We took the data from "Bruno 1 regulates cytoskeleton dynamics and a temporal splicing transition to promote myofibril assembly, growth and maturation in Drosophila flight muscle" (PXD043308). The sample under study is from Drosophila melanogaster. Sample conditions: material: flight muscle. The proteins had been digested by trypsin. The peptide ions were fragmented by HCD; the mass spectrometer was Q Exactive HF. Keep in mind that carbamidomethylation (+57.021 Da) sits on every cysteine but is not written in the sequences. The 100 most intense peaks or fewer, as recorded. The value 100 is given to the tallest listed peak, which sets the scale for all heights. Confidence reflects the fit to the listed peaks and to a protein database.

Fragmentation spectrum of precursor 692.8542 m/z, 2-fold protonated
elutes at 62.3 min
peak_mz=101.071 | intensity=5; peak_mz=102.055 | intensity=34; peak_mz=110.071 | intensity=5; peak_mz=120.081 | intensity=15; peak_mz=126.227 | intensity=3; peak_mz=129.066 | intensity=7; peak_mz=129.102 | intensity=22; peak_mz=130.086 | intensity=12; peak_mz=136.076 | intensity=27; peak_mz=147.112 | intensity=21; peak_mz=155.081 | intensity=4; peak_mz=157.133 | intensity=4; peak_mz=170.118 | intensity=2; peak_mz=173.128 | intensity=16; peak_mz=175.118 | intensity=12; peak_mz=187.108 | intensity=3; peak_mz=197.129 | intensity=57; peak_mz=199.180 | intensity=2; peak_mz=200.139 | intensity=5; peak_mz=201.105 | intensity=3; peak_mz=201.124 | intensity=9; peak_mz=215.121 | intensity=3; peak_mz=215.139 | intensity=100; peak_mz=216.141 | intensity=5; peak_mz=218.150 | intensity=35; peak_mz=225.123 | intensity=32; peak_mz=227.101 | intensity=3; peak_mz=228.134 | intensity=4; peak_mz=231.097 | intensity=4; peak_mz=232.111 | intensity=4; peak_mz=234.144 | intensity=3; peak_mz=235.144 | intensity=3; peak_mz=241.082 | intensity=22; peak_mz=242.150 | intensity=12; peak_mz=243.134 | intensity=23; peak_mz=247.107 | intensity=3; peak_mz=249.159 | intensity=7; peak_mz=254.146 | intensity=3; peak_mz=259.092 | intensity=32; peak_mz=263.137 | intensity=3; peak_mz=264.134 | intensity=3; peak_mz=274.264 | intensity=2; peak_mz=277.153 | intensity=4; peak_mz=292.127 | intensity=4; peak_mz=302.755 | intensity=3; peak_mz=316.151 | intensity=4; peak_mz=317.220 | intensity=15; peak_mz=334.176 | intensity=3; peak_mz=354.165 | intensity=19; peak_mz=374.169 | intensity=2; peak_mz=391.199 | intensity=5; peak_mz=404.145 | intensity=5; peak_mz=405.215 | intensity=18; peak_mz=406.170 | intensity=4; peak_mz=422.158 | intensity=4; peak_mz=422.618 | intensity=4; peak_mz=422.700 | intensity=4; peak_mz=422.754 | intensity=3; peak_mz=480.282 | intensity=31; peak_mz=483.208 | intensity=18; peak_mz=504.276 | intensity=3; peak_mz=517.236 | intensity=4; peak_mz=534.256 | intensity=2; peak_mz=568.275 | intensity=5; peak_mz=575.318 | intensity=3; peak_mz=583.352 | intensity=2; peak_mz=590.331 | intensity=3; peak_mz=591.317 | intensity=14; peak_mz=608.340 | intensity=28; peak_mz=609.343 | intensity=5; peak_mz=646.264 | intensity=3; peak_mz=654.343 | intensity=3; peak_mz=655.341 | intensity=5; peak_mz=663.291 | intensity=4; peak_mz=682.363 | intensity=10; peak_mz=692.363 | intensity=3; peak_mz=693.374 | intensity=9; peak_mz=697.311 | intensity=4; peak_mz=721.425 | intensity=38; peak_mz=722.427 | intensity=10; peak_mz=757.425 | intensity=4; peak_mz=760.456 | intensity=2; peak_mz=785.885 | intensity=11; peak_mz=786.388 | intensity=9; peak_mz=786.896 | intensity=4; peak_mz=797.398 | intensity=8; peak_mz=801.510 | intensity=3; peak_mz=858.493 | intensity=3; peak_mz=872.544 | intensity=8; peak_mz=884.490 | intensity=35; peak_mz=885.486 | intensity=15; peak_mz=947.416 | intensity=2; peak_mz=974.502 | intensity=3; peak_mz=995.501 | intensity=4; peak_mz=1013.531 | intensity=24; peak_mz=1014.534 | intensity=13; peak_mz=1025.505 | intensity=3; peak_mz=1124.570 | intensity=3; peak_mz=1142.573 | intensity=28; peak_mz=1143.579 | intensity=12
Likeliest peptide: ELEEYLQYVAK [secure, 99%]
Calculated monoisotopic mass: 1383.6922 Da
Share of listed intensity explained: 72%
Backbone bonds with an ion: 9 of 10
Source protein: Serine/threonine-protein phosphatase 4 regulatory subunit 2 (PPP4R2r, Q9W2U4)
Protein's organism: Drosophila melanogaster
Stretches of unproven order: E1-L2
Matched peaks:
| m/z | ion |
|---|---|
| 147.112 | y1 |
| 218.150 | y2 |
| 317.220 | y3 |
| 480.282 | y4 |
| 608.340 | y5 |
| 721.425 | y6 |
| 884.490 | y7 |
| 1013.531 | y8 |
| 1142.573 | y9 |
| 243.134 | b2 |
| 129.102 | y1-H2O |
| 130.086 | y1-NH3 |
| 200.139 | y2-H2O |
| 201.124 | y2-NH3 |
| 591.317 | y5-NH3 |
| 1124.570 | y9-H2O |
| 225.123 | b2-H2O |
| 354.165 | b3-H2O |
| 483.208 | b4-H2O |
| 102.055 | a1 |
| 215.139 | a2 |
| 231.097 | EE-CO internal |
| 235.144 | YV-CO internal |
| 241.082 | EE-H2O internal |
| 242.150 | LQ internal |
| 249.159 | YL-CO internal |
| 259.092 | EE internal |
| 263.137 | YV internal |
| 264.134 | QY-CO internal |
| 277.153 | YL internal |
| 292.127 | QY internal |
| 334.176 | YVA internal |
| 391.199 | QYV internal |
| 404.145 | EEY-H2O internal |
| 405.215 | YLQ internal |
| 422.158 | EEY internal |
| 534.256 | EYLQ internal |
| 568.275 | YLQY internal |
| 101.071 | imm Q |
| 136.076 | imm Y |
| 216.141 | a2 13C |
| 609.343 | y5 13C |
| 722.427 | y6 13C |
| 885.486 | y7 13C |
| 1014.534 | y8 13C |
| 1143.579 | y9 13C |